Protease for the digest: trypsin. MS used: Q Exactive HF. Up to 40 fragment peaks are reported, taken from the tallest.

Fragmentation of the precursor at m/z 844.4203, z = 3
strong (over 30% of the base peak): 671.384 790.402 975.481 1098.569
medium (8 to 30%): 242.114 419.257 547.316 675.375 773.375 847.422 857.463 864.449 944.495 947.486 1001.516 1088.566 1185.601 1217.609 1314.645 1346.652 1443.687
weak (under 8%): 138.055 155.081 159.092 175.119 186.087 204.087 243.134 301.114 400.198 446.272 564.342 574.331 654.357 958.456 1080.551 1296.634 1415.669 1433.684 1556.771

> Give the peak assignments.
y1+: 175.119
y4+: 446.272
y6+: 574.331
y7+: 671.384
y8+: 857.463
y9+: 944.495
y10+: 1001.516
y11+: 1098.569
y12+: 1185.601
y13+: 1314.645
y14+: 1443.687
y15+: 1556.771
b1+: 419.257
b2+: 547.316
b3+: 675.375
b4+: 790.402
b5+: 847.422
b6+: 975.481
b7+: 1088.566
b8+: 1217.609
b9+: 1346.652
b10+: 1433.684
y7-NH3+: 654.357
y11-H2O+: 1080.551
y13-H2O+: 1296.634
b4-NH3+: 773.375
b6-NH3+: 958.456
b10-H2O+: 1415.669
a6+: 947.486
PG internal: 155.081
GQ internal: 186.087
SPG internal: 242.114
LE internal: 243.134
QDG internal: 301.114
imm. W: 159.092

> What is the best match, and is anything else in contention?
[+304.2071]-NQQDGQLEESPGSWPGAGTIR
Probability correct: 0.99
Runners-up: nothing close

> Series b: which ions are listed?
b1, b2, b3, b4, b5, b6, b7, b8, b9 and b10.

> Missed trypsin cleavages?
Zero missed sites.

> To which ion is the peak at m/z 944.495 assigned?
The ion y9+ accounts for m/z 944.495: the last 9 residues (SWPGAGTIR), charge 1+.